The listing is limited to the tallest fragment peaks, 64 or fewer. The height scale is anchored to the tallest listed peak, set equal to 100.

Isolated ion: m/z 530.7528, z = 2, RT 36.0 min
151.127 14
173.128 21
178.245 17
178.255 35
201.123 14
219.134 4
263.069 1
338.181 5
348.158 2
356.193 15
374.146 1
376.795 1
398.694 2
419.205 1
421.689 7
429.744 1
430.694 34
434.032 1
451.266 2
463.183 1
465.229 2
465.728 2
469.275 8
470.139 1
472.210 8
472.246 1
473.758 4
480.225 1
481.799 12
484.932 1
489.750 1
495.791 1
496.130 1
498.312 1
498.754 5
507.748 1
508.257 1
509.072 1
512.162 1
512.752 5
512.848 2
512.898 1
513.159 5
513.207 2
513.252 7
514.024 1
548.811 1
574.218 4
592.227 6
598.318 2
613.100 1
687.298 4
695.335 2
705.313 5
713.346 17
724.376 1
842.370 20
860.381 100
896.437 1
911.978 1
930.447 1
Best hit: TVM[+15.9949]DEIHTV (prob. 99%)
Modifications: oxidation on M3; Chemical formula: C44H73N11O17S; Precursor mass error: +0.4 ppm; Matched intensity: 68%; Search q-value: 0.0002; Source protein: Cell division cycle and apoptosis regulator protein 1 (CCAR1, Q8IX12); Organism: Homo sapiens; Measured neutral mass: 1059.491 Da; Order not fixed by the main ion series: none
Marked peaks: {"a2": 173.128, "b2": 201.123, "y2": 219.134, "int(M[+15.9949]D)": 263.069, "y3-H2O": 338.181, "b3": 348.158, "y3": 356.193, "y7-CH4SO^2": 398.694, "b7^2": 421.689, "y7^2": 430.694, "y4-H2O": 451.266, "b4": 463.183, "y4": 469.275, "b8^2": 472.210, "y8^2": 480.225, "p-CH4SO^2": 498.754, "b5-H2O": 574.218, "b5": 592.227, "y5": 598.318, "b6-H2O": 687.298, "y6-H2O": 695.335, "b6": 705.313, "y6": 713.346, "b7": 842.370, "y7": 860.381}

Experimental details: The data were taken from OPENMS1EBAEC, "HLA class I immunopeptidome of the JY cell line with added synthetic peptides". Origin (species): Homo sapiens. Sample details: strain: JY cell line. Proteolytic digestion was not part of the sample preparation. Fragmentation type: CID.